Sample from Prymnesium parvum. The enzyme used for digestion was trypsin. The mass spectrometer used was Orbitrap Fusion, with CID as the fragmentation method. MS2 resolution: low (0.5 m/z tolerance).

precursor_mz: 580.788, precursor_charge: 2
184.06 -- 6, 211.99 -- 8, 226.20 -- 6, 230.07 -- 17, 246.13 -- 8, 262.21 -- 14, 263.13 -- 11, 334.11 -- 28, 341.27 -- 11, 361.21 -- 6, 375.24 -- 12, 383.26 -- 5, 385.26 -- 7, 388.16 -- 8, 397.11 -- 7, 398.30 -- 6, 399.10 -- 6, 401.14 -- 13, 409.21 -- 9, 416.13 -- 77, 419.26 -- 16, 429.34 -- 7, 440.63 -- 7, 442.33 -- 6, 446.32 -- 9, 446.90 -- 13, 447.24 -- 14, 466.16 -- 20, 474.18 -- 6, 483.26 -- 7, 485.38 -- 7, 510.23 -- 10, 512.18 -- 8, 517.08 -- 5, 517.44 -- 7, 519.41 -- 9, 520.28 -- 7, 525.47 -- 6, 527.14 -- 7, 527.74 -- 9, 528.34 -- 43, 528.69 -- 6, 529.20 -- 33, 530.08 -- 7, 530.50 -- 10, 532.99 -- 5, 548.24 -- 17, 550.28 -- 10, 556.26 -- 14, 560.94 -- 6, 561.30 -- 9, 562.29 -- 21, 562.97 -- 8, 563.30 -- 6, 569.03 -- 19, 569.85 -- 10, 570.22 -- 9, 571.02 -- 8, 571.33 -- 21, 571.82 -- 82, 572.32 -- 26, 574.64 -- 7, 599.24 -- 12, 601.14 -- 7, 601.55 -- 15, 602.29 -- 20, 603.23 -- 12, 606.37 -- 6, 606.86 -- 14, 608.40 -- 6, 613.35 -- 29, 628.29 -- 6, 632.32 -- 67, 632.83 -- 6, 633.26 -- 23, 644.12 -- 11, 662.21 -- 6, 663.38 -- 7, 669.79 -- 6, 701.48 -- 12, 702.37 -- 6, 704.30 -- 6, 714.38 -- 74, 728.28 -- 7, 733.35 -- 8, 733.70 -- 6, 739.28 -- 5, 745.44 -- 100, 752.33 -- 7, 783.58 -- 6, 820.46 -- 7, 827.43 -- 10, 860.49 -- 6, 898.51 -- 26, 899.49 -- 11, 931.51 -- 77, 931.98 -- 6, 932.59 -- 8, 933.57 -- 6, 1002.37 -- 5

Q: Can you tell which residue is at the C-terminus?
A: Arginine (R)

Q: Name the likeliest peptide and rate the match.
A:
  FDALTGFYAR: 0.99

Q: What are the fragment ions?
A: 246.13 y2; 409.21 y3; 556.26 y4; 613.35 y5; 714.38 y6; 827.43 y7; 898.51 y8; 263.13 b2; 334.11 b3; 447.24 b4; 548.24 b5; 752.33 b7; 419.26 a4; 571.82 precursor-H2O(2+); 899.49 y8 iso1

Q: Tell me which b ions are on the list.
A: b2, b3, b4, b5 and b7.

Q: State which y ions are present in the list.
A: y2, y3, y4, y5, y6, y7 and y8.

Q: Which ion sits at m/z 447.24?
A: m/z: 447.24 | Ion: b4 | Description: the first 4 residues (FDAL), charge 1+

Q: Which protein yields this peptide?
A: Uncharacterized protein (AB1Y20_009813, A0AB34K1Y4), residues 69 to 78.